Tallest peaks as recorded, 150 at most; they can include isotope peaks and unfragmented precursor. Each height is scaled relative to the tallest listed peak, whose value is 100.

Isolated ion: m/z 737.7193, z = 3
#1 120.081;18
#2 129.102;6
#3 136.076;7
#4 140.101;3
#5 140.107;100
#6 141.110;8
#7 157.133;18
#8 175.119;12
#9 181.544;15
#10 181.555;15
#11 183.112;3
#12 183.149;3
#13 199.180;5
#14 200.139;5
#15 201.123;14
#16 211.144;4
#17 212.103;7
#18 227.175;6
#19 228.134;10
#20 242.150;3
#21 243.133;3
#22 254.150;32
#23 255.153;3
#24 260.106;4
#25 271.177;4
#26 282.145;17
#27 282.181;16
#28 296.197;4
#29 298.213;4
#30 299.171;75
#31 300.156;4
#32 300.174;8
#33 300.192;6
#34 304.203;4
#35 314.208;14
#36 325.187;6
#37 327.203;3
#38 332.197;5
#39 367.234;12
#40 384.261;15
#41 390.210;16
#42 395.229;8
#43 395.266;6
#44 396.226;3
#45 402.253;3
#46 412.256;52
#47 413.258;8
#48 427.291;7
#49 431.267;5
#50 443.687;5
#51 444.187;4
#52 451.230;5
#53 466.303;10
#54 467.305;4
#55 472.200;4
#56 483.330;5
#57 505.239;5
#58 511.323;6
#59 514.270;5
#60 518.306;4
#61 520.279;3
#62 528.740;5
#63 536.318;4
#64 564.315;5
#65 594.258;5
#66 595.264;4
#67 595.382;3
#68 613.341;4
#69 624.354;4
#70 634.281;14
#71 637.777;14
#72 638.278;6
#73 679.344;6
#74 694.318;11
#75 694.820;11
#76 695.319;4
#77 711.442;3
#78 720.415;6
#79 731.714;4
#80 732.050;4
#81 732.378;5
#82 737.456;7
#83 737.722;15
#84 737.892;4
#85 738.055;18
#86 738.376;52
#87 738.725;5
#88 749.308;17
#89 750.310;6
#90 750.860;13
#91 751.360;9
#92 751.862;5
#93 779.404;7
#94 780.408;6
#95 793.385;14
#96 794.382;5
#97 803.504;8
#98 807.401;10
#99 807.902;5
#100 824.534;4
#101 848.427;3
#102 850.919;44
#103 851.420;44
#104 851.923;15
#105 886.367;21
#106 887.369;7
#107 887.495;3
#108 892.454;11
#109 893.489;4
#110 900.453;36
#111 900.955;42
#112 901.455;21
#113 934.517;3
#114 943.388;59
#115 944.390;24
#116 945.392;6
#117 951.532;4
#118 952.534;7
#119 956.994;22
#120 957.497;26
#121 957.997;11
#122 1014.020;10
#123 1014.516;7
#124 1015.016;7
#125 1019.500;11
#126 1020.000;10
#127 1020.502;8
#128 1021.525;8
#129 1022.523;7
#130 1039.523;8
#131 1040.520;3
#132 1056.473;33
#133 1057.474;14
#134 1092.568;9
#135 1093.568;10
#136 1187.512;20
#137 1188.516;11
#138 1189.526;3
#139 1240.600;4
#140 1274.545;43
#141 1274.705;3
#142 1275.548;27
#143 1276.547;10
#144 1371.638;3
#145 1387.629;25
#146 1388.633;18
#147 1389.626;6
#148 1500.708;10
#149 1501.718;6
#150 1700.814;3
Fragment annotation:
ion	m/z
y1	175.119
y3	390.210
y4	505.239
y5	634.281
y6	749.308
y7	886.367
y7++	443.687
y8	943.388
y8++	472.200
y9	1056.473
y9++	528.740
y10	1187.512
y10++	594.258
y11	1274.545
y11++	637.777
y12	1387.629
y12++	694.318
y13	1500.708
y13++	750.860
y14++	807.401
y15++	850.919
y16++	900.453
y17++	956.994
y18++	1014.020
b2	299.171
b3	412.256
b4	511.323
b6	711.442
b2-NH3	282.145
b3-NH3	395.229
a1	157.133
a2	271.177
a3	384.261
a4	483.330
prec-H2O+++	731.714
prec+++	737.722
SL-H2O internal	183.112
LL-CO internal	199.180
NI-CO internal	200.139
SL internal	201.123
LL internal	227.175
NI internal	228.134
IVS-H2O internal	282.181
SLL-H2O internal	296.197
IVS internal	300.192
SLL internal	314.208
NIV internal	327.203
SLLL internal	427.291
b2 M+1	300.174
b3 M+1	413.258
y7++ M+1	444.187
y11++ M+1	638.278
y12++ M+1	694.820
y12++ M+2	695.319
prec-H2O+++ M+1	732.050
prec-H2O+++ M+2	732.378
prec+++ M+1	738.055
y6 M+1	750.310
y13++ M+1	751.360
y13++ M+2	751.862
y14++ M+1	807.902
y15++ M+1	851.420
y15++ M+2	851.923
y7 M+1	887.369
y16++ M+1	900.955
y16++ M+2	901.455
y8 M+1	944.390
y8 M+2	945.392
y17++ M+1	957.497
y17++ M+2	957.997
y18++ M+1	1014.516
y18++ M+2	1015.016
y9 M+1	1057.474
y10 M+1	1188.516
y10 M+2	1189.526
y11 M+1	1275.548
y11 M+2	1276.547
y12 M+1	1388.633
y12 M+2	1389.626
y13 M+1	1501.718
ID: K[Propionyl]NIVSLLLSMLGHDEDNTR (confidence 90%)
Elemental formula: C94H159N27O32S | Calculated monoisotopic mass: 2210.1365 Da | Precursor error: -0.2 ppm | From protein: Stalled ribosome sensor GCN1 (GCN1, Q92616) | Residues: 2425-2443 | Measured neutral mass: 2210.136 Da | Order not fixed by the main ion series: N17-T18

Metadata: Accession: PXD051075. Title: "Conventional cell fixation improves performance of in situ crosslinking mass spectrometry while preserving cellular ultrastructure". The study's record names Escherichia coli and Homo sapiens. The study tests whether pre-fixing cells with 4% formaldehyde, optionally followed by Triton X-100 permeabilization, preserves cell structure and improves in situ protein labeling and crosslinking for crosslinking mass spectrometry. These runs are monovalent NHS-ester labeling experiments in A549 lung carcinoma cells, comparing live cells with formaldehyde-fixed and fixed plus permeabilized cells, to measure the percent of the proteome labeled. Sample conditions: strain: A549; material: cells; treatment: 4% formaldehyde fixation; dose: 1 mM labeling reagent; time: 30 min labeling; medium: Ham's F-12K with 10% FBS. Enzyme used for proteolysis: trypsin. Mass spectrometer: Orbitrap Eclipse. Fragmentation method: HCD.